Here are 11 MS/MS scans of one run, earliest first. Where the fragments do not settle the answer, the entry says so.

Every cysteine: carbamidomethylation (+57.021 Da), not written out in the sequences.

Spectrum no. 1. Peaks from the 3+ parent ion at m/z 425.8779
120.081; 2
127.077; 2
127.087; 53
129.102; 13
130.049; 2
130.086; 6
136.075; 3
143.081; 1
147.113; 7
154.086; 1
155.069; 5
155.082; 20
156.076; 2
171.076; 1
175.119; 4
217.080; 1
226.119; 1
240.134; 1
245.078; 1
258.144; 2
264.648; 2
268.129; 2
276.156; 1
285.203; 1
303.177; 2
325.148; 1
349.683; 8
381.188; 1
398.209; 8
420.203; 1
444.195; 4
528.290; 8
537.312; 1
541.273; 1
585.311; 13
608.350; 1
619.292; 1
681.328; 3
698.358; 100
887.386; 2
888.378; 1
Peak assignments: 147.113: y1, 276.156: y2, 619.292: y5, 285.203: b2, 528.290: b4, 264.648: b4++, 887.386: b7, 444.195: b7++, 129.102: y1-H2O, 130.086: y1-NH3, 258.144: y2-H2O, 420.203: parent-NH3+++
Rank 1: RKQDEDDLEK
Posterior probability: 0.90

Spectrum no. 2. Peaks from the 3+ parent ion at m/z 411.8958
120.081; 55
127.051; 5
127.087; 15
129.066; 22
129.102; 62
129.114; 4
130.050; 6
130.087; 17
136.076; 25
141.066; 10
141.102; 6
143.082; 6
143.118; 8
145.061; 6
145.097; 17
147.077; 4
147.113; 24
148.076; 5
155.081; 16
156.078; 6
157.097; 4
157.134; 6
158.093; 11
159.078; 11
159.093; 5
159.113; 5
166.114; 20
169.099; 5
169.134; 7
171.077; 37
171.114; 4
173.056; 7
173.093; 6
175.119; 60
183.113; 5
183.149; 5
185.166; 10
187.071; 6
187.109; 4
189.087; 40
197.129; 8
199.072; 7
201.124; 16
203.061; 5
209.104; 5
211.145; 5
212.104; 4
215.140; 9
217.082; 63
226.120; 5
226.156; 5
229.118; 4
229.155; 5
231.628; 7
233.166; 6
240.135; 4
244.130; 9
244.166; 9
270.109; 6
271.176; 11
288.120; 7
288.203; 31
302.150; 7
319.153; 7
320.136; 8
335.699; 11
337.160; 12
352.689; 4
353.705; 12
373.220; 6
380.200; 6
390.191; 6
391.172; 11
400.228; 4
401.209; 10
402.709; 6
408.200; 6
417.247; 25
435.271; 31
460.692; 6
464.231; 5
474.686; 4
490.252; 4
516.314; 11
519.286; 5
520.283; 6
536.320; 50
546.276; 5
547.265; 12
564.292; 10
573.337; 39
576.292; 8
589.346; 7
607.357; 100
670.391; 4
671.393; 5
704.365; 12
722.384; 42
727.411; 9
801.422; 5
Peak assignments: 175.119: y1, 288.203: y2, 417.247: y3, 516.314: y4, 573.337: y5, 670.391: y6, 335.699: y6++, 727.411: y7, 337.160: b3, 408.200: b4, 564.292: b6, 158.093: y1-NH3, 271.176: y2-NH3, 319.153: b3-H2O, 320.136: b3-NH3, 390.191: b4-H2O, 391.172: b4-NH3, 546.276: b6-H2O, 547.265: b6-NH3, 212.104: internal GPG, 129.114: immonium R
Rank 1: QAHAVGPGVELR
Posterior probability: 0.99
Likely co-fragmented peptide: TDATFIR/2 at m/z 412.22, with 217.082: b2, 288.120: b3, 435.271: y3, 536.320: y4, 607.357: y5, 722.384: y6

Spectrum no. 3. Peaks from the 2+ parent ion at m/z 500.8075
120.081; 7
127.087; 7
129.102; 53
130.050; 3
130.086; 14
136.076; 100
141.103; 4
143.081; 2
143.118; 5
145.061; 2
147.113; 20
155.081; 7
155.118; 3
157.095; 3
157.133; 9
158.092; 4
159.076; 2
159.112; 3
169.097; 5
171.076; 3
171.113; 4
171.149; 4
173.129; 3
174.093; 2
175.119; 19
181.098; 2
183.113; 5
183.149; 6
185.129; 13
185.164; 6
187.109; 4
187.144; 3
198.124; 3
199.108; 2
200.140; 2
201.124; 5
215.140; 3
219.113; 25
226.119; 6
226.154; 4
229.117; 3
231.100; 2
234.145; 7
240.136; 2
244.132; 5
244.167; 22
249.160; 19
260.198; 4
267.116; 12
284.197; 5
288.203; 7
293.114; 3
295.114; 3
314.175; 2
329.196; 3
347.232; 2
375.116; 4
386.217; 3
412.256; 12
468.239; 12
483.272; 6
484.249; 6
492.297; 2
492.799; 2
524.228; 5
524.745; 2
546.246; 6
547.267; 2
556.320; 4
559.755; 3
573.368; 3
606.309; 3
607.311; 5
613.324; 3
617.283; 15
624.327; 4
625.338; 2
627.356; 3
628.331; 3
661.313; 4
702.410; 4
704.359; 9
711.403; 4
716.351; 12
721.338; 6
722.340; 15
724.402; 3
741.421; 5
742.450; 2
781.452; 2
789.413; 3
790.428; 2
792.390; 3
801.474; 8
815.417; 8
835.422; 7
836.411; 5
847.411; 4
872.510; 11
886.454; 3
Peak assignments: 147.113: y1, 260.198: y2, 573.368: y5, 702.410: y6, 801.474: y7, 872.510: y8, 200.140: b2, 628.331: b6, 741.421: b7, 129.102: y1-H2O, 130.086: y1-NH3, 183.113: b2-NH3, 492.297: parent-NH3++, 492.799: parent-NH3++ iso1
Rank 1: KAVEAELIK
Posterior probability: 0.60
Close rivals: KAVEAELLK (confidence 0.30)
The I/L forms fit the peaks equally well.

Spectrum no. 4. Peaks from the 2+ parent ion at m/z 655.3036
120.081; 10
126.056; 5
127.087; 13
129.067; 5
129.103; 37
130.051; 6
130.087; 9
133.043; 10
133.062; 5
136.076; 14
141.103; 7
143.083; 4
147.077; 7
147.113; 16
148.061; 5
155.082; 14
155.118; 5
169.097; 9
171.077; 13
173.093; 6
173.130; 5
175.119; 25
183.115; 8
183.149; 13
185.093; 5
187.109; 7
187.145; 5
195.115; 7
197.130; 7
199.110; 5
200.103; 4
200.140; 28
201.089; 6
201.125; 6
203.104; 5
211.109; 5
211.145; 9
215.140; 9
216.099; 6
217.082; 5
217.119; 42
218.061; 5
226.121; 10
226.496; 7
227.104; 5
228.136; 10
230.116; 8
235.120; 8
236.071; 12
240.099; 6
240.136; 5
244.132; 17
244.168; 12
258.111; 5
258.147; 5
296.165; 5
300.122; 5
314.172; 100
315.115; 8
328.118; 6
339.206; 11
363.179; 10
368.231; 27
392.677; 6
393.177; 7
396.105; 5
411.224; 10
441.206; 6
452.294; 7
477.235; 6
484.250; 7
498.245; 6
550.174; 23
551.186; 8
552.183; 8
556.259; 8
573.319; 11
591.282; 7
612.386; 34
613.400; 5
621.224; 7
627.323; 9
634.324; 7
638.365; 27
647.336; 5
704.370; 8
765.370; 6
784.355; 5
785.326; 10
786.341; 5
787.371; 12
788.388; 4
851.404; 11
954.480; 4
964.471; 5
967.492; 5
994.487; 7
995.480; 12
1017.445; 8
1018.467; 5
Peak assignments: 147.113: y1, 477.235: y5, 591.282: y6, 704.370: y7, 851.404: y8, 964.471: y9, 129.103: y1-H2O, 130.087: y1-NH3, 217.119: y2-NH3, 328.118: b3-H2O, 441.206: b4-H2O, 217.082: a2
Rank 1: EDTIM[+15.9949]LNGEGSK
Posterior probability: 0.90

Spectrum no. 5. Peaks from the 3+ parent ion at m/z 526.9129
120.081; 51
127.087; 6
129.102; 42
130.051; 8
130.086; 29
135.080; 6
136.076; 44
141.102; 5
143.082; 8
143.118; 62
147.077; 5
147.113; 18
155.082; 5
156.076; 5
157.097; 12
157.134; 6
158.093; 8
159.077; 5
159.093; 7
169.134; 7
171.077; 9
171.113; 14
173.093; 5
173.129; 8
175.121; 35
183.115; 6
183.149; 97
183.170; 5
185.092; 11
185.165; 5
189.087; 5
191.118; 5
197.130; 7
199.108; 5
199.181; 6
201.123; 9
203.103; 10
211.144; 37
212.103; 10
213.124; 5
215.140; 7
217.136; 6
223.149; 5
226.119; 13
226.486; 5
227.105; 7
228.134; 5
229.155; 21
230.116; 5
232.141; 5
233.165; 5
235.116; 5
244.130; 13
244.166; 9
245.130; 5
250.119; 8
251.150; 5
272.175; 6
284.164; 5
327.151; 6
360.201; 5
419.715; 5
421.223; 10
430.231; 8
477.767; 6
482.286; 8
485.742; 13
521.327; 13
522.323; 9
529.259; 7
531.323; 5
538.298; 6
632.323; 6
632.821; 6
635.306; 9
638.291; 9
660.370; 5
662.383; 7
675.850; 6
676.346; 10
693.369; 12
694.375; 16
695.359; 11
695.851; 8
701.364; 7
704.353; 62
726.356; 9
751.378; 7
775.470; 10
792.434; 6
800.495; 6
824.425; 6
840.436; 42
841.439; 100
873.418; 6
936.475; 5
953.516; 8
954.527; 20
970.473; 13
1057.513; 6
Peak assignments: 175.121: y1, 232.141: y2, 482.286: y4, 726.356: y6, 873.418: y7, 970.473: y8, 485.742: y8++, 1057.513: y9, 529.259: y9++, 203.103: b2, 158.093: y1-NH3, 185.092: b2-H2O, 120.081: immonium F
Rank 1: TTSTMSPFEDHIGR
Posterior probability: 0.90

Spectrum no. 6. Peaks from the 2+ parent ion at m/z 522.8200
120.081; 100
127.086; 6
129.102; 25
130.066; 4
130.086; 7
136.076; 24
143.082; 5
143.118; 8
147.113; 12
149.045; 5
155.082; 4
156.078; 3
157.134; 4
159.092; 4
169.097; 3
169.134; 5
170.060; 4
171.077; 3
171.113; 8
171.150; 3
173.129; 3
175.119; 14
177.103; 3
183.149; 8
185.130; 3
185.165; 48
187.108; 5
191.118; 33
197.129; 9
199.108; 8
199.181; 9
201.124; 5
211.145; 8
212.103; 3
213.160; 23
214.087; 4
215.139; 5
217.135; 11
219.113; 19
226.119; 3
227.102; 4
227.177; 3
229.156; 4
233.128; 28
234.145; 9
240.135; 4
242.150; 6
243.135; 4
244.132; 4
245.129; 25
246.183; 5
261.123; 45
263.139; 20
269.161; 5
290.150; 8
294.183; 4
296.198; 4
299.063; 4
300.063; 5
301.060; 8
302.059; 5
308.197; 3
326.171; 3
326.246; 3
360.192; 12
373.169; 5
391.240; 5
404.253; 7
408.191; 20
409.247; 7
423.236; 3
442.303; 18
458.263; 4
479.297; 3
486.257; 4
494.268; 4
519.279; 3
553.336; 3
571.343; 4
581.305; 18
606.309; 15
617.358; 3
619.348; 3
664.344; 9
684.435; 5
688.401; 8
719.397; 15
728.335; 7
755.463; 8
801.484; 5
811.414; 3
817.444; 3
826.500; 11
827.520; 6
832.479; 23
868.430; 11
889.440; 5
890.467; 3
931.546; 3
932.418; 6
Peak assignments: 147.113: y1, 234.145: y2, 404.253: y4, 519.279: y5, 606.309: y6, 719.397: y7, 832.479: y8, 931.546: y9, 213.160: b2, 326.246: b3, 129.102: y1-H2O, 130.086: y1-NH3, 185.165: a2
Rank 1: LVLLSDGISK
Posterior probability: 0.99

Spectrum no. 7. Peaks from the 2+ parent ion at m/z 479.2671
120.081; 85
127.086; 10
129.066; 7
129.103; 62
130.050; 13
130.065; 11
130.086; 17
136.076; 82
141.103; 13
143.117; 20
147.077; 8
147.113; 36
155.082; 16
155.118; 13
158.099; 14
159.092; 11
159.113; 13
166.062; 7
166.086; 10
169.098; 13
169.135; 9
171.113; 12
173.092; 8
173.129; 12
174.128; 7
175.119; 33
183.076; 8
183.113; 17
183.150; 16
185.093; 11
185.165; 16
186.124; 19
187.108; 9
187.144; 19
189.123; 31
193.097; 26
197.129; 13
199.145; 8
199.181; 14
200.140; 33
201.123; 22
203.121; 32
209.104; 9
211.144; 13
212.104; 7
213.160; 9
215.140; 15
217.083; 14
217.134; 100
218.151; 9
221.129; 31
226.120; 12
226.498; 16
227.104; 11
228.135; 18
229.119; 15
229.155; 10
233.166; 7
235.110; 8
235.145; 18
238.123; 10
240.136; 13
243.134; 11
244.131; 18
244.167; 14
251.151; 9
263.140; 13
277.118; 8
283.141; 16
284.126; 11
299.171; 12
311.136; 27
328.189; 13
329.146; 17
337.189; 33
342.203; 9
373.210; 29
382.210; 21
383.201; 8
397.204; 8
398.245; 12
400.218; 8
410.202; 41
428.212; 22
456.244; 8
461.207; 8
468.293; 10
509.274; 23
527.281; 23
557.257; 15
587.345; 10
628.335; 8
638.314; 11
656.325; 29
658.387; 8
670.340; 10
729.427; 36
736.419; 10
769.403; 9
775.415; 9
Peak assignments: 189.123: y2, 329.146: b4, 428.212: b5, 527.281: b6, 656.325: b7, 769.403: b8, 171.113: y2-H2O, 183.076: b2-H2O, 311.136: b4-H2O, 410.202: b5-H2O, 509.274: b6-H2O, 638.314: b7-H2O, 173.092: a2, 400.218: a5
Rank 1: EAGAVVELVA
Posterior probability: 0.90

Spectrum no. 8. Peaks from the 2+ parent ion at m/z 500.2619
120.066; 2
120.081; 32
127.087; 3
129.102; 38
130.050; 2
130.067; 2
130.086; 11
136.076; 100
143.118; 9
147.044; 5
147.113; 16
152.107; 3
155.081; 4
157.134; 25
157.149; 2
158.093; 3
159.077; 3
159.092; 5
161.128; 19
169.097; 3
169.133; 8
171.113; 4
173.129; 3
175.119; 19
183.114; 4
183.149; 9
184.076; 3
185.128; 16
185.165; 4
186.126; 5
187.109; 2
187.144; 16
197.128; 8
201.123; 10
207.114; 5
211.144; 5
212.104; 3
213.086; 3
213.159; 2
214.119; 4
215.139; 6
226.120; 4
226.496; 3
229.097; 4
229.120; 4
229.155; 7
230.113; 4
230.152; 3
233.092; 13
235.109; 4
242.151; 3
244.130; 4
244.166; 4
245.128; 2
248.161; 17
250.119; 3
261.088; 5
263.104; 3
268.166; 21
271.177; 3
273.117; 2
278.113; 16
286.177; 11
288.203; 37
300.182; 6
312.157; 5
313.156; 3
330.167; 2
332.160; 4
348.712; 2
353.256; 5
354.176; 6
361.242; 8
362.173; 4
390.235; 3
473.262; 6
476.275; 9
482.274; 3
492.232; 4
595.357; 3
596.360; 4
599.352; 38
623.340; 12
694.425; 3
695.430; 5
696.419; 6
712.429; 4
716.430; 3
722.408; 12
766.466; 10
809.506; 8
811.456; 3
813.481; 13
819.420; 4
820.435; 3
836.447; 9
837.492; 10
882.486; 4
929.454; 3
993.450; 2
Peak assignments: 147.113: y1, 248.161: y2, 361.242: y3, 476.275: y4, 623.340: y5, 722.408: y6, 836.447: y7, 278.113: b2, 129.102: y1-H2O, 130.086: y1-NH3, 230.152: y2-H2O, 819.420: y7-NH3, 261.088: b2-NH3, 250.119: a2, 312.157: internal DLT-H2O, 330.167: internal DLT, 362.173: internal VFD, 120.081: immonium F, 136.076: immonium Y
Rank 1: YNVFDLTK
Posterior probability: 0.99

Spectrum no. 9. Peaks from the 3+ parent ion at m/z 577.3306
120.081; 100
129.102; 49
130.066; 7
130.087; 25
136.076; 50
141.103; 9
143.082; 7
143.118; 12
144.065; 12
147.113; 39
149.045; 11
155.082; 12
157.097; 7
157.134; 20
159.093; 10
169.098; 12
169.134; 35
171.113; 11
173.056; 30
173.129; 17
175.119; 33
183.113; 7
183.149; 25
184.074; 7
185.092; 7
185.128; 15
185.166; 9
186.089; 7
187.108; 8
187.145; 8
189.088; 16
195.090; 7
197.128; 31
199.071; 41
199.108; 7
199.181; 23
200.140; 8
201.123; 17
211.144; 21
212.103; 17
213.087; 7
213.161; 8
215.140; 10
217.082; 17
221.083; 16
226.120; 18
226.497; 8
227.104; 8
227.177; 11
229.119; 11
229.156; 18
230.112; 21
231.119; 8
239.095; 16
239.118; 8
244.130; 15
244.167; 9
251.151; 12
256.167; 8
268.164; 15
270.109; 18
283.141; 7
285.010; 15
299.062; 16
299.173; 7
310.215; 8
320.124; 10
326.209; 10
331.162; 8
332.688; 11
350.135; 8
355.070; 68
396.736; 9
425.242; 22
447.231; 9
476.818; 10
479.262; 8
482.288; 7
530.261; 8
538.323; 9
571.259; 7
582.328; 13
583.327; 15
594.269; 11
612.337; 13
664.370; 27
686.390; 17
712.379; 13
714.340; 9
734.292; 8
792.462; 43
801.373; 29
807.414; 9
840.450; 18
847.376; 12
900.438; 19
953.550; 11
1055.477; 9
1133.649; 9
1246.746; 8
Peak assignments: 147.113: y1, 199.108: y3++, 664.370: y6, 332.688: y6++, 244.130: b2, 612.337: b6, 840.450: b8, 129.102: y1-H2O, 130.087: y1-NH3, 226.120: b2-H2O, 227.104: b2-NH3, 136.076: immonium Y
Rank 1: KDTAPVIDLLPLGYSK
Posterior probability: 0.90

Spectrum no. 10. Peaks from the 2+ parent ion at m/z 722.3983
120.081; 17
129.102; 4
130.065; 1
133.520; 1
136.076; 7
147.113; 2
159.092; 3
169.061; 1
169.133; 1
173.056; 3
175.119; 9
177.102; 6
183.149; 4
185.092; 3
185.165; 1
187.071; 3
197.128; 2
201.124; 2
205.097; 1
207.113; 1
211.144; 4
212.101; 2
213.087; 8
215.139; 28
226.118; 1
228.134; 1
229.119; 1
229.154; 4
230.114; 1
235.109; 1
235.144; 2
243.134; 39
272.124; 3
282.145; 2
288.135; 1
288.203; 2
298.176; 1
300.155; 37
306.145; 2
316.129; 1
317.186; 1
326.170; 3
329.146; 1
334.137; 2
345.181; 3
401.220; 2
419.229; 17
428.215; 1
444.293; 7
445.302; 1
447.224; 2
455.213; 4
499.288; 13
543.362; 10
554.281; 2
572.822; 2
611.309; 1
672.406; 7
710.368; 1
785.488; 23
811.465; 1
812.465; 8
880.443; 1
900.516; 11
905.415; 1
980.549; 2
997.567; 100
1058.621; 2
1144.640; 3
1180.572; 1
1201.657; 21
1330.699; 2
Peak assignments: 175.119: y1, 288.203: y2, 444.293: y4, 543.362: y5, 672.406: y6, 785.488: y7, 900.516: y8, 997.567: y9, 499.288: y9++, 1144.640: y10, 572.822: y10++, 1201.657: y11, 1330.699: y12, 243.134: b2, 300.155: b3, 447.224: b4, 980.549: y9-NH3, 282.145: b3-H2O, 215.139: a2, 419.229: a4, 169.061: internal EG-H2O, 177.102: internal GF-CO, 185.092: internal PD-CO, 187.071: internal EG, 201.124: internal DL-CO, 205.097: internal GF, 213.087: internal PD, 229.119: internal DL, 316.129: internal EGF-H2O, 326.170: internal PDL, 334.137: internal EGF, 455.213: internal PDLE, 554.281: internal PDLEV, 120.081: immonium F
Rank 1: LEGFPDLEVGVIR
Posterior probability: 0.99

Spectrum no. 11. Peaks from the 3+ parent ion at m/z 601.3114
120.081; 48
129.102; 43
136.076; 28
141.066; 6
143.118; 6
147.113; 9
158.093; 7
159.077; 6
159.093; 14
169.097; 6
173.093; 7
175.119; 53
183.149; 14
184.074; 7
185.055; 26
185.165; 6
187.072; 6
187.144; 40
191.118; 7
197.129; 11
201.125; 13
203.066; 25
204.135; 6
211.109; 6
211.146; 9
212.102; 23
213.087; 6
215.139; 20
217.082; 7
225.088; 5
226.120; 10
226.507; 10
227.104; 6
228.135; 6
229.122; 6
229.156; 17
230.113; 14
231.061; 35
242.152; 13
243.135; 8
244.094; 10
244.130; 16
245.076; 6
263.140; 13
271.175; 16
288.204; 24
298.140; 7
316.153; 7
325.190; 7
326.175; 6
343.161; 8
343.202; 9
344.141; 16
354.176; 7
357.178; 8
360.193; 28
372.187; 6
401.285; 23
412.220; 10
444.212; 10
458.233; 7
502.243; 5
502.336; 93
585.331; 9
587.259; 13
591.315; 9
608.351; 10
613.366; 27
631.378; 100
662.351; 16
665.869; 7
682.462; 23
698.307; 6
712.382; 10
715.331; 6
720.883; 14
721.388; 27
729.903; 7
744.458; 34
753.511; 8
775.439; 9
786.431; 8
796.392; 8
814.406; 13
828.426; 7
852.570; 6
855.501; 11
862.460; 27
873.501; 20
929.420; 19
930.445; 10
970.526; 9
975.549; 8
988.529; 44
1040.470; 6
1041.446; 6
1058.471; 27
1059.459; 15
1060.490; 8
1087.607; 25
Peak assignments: 175.119: y1, 288.204: y2, 401.285: y3, 502.336: y4, 631.378: y5, 744.458: y6, 873.501: y7, 988.529: y8, 1087.607: y9, 608.351: y10++, 665.869: y11++, 729.903: y12++, 786.431: y13++, 231.061: b2, 344.141: b3, 715.331: b6, 814.406: b7, 929.420: b8, 1058.471: b9, 158.093: y1-NH3, 271.175: y2-NH3, 613.366: y5-H2O, 855.501: y7-H2O, 970.526: y8-H2O, 720.883: y12-H2O++, 721.388: y12-NH3++, 698.307: b6-NH3, 796.392: b7-H2O, 1040.470: b9-H2O, 1041.446: b9-NH3, 203.066: a2, 316.153: a3, 187.144: internal TI-CO, 197.129: internal TI-H2O, 215.139: internal TI, 217.082: internal DE-CO, 242.152: internal LQ, 243.135: internal EL, 244.094: internal QD, 244.130: internal DK, 245.076: internal DE, 357.178: internal DLQ, 372.187: internal QDK
Rank 1: DDLQDKVDELETILR
Posterior probability: 0.99

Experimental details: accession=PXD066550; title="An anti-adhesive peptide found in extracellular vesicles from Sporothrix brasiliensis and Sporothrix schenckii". The sample was prepared from Sporothrix sp. Digestion of the proteins employed trypsin. Fragmentation was carried out by HCD, with Orbitrap Exploris 480 as the instrument.